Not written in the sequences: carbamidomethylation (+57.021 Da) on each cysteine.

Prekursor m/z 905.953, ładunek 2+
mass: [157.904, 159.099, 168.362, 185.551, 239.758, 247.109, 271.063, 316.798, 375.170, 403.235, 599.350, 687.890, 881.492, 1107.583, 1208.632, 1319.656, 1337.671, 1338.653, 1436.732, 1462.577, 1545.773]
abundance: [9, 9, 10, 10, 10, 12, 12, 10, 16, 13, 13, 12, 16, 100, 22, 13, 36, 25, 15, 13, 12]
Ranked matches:
1. GAVM[Oxidation]VETPEGPQPVEVR (strong)
Modified residues: oxidation on M4 | Molecular formula: C77H127N21O27S | Theoretical neutral mass: 1809.8931 Da | Cleavages seen: 7 of 16 | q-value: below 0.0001 | Protein match: Uncharacterized protein (FEAC_01460, A0A0D8FYK0) | Protein's organism: Ferrimicrobium acidiphilum | Measured neutral mass: 1809.891 Da | Specificity: one end was not made by the enzyme
Marked peaks: y_3 403.235 | y_5 599.350 | y_8 881.492 | y_10 1107.583 | y_11 1208.632 | y_12 1337.671 | y_13 1436.732 | b_4 375.170 | y_12-H2O 1319.656

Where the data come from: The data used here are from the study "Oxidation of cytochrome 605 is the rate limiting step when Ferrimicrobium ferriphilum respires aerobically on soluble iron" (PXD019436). Organism(s): Ferrimicrobium acidiphilum DSM 19497. The sample: strain: DSM 19497; material: cells. Digested with trypsin. MS2 spectra: HCD, acquired on Orbitrap Fusion.